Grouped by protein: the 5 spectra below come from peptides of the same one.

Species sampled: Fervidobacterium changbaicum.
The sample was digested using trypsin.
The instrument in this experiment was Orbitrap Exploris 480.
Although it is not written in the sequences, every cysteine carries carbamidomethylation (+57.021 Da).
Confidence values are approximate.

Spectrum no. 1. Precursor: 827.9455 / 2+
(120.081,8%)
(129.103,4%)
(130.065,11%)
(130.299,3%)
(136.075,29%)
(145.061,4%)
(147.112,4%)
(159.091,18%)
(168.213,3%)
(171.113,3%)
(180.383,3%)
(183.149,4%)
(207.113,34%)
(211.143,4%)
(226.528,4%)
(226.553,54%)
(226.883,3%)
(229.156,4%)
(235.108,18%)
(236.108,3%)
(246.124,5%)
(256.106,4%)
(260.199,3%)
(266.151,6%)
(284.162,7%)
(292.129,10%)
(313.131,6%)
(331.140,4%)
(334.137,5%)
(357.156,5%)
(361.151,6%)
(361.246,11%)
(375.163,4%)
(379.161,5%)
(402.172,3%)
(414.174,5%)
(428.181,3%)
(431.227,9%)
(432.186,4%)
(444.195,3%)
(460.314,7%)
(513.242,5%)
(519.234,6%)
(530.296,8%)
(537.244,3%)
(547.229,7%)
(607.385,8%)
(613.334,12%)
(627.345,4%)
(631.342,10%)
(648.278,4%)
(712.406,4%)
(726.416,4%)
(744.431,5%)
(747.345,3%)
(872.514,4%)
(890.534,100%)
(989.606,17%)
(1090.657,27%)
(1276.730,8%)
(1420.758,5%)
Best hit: AYGSWTVPSVFVTLK (confident, 99%)
Ion assignments:
mz,ion
147.112,y1+ +K
260.199,y2+ +L
361.246,y3+ +T
460.314,y4+ +V
607.385,y5+ +F
890.534,y8+ +PSV
989.606,y9+ +V
1090.657,y10+ +T
1276.730,y11+ +W
235.108,b2+ +AY
292.129,b3+ +G
379.161,b4+ +S
129.103,y1-H2O+
872.514,y8-H2O+
361.151,b4-H2O+
547.229,b5-H2O+
648.278,b6-H2O+
747.345,b7-H2O+
207.113,a2+
145.061,int GS
266.151,int VPS-H2O
284.162,int VPS
313.131,int GSW-H2O
331.140,int GSW
431.227,int PSVF
432.186,int GSWT
530.296,int PSVFV
631.342,int PSVFVT
120.081,immonium F
136.075,immonium Y
159.091,immonium W

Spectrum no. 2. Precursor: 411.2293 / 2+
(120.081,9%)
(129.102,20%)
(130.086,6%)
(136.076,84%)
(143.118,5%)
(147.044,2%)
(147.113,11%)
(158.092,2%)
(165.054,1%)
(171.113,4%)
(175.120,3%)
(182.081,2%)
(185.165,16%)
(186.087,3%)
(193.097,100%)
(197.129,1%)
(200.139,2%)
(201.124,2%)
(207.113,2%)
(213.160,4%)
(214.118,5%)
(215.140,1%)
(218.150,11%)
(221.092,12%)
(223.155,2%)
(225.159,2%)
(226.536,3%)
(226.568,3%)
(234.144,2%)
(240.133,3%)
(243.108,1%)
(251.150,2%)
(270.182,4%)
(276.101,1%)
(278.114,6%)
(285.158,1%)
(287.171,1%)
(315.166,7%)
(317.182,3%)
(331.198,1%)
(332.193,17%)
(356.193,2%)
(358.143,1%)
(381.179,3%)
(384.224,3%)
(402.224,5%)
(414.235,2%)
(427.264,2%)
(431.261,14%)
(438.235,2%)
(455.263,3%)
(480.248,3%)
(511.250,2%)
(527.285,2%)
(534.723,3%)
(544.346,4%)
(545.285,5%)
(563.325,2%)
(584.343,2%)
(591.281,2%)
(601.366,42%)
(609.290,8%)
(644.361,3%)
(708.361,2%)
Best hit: GYGLVNAK (confident, 99%)
Ion assignments:
mz,ion
147.113,y1+ +K
218.150,y2+ +A
332.193,y3+ +N
431.261,y4+ +V
544.346,y5+ +L
601.366,y6+ +G
221.092,b2+ +GY
278.114,b3+ +G
129.102,y1-H2O+
130.086,y1-NH3+
200.139,y2-H2O+
201.124,y2-NH3+
315.166,y3-NH3+
414.235,y4-NH3+
584.343,y6-NH3+
193.097,a2+
402.224,precursor-H2O++
143.118,int GL-CO
158.092,int NA-CO
171.113,int GL
185.165,int LV-CO
186.087,int NA
213.160,int LV
214.118,int VN
270.182,int GLV
384.224,int GLVN
136.076,immonium Y

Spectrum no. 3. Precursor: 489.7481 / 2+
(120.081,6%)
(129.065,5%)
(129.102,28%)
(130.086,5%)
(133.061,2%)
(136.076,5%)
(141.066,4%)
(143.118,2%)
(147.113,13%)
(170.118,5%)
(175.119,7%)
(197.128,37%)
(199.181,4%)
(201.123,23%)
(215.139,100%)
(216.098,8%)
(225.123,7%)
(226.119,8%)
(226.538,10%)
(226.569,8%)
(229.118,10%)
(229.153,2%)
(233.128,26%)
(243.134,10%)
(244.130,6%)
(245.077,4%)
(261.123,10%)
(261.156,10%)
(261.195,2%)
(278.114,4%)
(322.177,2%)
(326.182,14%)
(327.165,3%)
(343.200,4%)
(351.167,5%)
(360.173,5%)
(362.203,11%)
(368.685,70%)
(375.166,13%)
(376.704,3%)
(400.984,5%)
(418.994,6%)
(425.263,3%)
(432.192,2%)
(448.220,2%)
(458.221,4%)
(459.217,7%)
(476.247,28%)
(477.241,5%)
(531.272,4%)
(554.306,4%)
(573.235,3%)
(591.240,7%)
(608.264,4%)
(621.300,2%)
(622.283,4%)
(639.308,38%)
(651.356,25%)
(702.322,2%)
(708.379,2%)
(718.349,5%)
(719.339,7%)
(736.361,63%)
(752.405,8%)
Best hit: ELPYNTNK (confident, 99%)
Ion assignments:
mz,ion
147.113,y1+ +K
261.156,y2+ +N
362.203,y3+ +T
476.247,y4+ +N
639.308,y5+ +Y
736.361,y6+ +P
368.685,y6++
243.134,b2+ +EL
718.349,b6+
129.102,y1-H2O+
130.086,y1-NH3+
244.130,y2-NH3+
459.217,y4-NH3+
621.300,y5-H2O+
622.283,y5-NH3+
719.339,y6-NH3+
360.173,y6-NH3++
225.123,b2-H2O+
322.177,b3-H2O+
215.139,a2+
216.098,int NT
233.128,int PY-CO
261.123,int PY
278.114,int YN
375.166,int PYN
136.076,immonium Y

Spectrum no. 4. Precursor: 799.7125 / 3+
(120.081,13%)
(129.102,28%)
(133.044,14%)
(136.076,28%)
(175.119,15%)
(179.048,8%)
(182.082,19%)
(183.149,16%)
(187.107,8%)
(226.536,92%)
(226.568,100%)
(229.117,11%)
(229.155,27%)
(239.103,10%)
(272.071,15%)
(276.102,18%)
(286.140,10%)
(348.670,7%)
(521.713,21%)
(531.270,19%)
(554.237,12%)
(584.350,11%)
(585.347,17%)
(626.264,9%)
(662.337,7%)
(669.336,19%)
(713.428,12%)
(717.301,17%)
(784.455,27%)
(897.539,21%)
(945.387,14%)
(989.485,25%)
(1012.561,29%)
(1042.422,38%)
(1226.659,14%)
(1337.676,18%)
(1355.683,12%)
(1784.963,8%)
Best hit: KLIEQTAIDVDEPGFDHYSGY (confident, 99%)
Ion assignments:
mz,ion
182.082,y1+ +Y
239.103,y2+ +G
626.264,y5+ +HYS
945.387,y8+ +GFD
1042.422,y9+ +P
521.713,y9++
713.428,b6+
784.455,b7+ +A
897.539,b8+ +I
1012.561,b9+ +D
1226.659,b11+ +VD
1355.683,b12+ +E
1337.676,b12-H2O+
554.237,int PGFDH
717.301,int PGFDHY
120.081,immonium F
136.076,immonium Y

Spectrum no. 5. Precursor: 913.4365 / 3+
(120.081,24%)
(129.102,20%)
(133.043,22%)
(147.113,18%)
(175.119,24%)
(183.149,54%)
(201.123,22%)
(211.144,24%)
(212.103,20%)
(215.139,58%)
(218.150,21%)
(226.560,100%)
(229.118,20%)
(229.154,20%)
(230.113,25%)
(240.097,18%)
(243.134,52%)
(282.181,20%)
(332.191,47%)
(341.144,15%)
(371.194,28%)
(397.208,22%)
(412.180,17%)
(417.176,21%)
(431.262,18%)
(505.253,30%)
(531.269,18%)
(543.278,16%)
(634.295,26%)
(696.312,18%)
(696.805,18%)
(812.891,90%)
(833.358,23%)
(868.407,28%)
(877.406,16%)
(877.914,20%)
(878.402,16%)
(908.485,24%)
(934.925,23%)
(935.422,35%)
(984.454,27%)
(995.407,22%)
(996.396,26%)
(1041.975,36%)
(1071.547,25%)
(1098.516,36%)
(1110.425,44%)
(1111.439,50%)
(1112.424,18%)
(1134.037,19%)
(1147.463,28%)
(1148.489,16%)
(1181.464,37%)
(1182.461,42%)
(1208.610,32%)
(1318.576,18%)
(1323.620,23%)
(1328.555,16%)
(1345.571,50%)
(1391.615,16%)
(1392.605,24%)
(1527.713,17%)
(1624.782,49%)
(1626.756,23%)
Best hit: IEQTAIDVDEPGFDHYSGYGLVNAK (confident, 99%)
Ion assignments:
mz,ion
147.113,y1+ +K
218.150,y2+ +A
332.191,y3+ +N
431.262,y4+ +V
908.485,y9+
1071.547,y10+ +Y
1208.610,y11+ +H
1527.713,y14+ +GFD
1624.782,y15+ +P
812.891,y15++
877.406,y16++ +E
934.925,y17++ +D
984.454,y18++ +V
1041.975,y19++ +D
1098.516,y20++ +I
1134.037,y21++ +A
243.134,b2+ +IE
371.194,b3+ +Q
543.278,b5+ +TA
129.102,y1-H2O+
201.123,y2-NH3+
868.407,y16-H2O++
215.139,a2+
212.103,int QT-H2O
229.118,int ID
230.113,int QT
417.176,int PGFD
120.081,immonium F
877.914,y16++ M+1
935.422,y17++ M+1

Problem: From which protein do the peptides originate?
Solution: Peptidase S8 (CBS1_04240, A0ABX5QRB4).

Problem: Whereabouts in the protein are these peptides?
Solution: KLIEQTAIDVDEPGFDHYSGY (430-450), IEQTAIDVDEPGFDHYSGYGLVNAK (432-456), GYGLVNAK (449-456), AYGSWTVPSVFVTLK (478-492), ELPYNTNK (601-608).

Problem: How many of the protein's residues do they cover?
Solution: Coverage = 50/686 residues = 7%.